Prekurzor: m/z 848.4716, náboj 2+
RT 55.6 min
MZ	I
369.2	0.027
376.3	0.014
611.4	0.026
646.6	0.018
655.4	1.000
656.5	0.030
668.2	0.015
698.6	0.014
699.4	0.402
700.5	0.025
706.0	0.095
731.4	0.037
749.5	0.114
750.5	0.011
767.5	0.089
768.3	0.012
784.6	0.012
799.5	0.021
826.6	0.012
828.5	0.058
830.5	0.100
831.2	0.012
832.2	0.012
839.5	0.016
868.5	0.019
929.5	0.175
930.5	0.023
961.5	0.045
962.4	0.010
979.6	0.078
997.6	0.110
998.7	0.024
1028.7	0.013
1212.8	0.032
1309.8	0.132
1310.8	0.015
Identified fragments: {"y_10++": 655.4, "y_4": 699.4, "y_6": 929.5, "y_10": 1309.8, "b_8-H2O or y_12++": 749.5, "b_10": 997.6, "y_11++": 706.0, "b_8": 767.5, "b_10-H2O": 979.6, "y_5": 828.5, "y_9": 1212.8, "b_4-H2O": 369.2, "y_4 isotope": 700.5, "b_10 isotope": 998.7, "y_6 isotope": 930.5, "b_9": 868.5, "y_10 isotope": 1310.8, "y_1": 376.3, "b_8 isotope": 768.3}
Plausible peptides:
1. VVSTPPSVTEPPEK(tmt) 99%
Modified residues: a TMT 6/10/11-plex tag on K14
Bonds covered: 7 of 13
From protein: A-kinase anchor protein 1, mitochondrial (AKAP1, Q92667)
Organism: Homo sapiens
Observed mass: 1694.929 Da
Order not shown by the fragments: V1-S3, P6-V8, P11-E13

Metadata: The material is from Homo sapiens. Conditions of this sample: strain: SH-SY5Y; material: cell lysate; extract: streptavidin enrichment of probe-labelled proteins. The digest was prepared with trypsin. Setup: Orbitrap Fusion Lumos, CID. Low-resolution MS/MS; allow 0.5 m/z on fragment masses.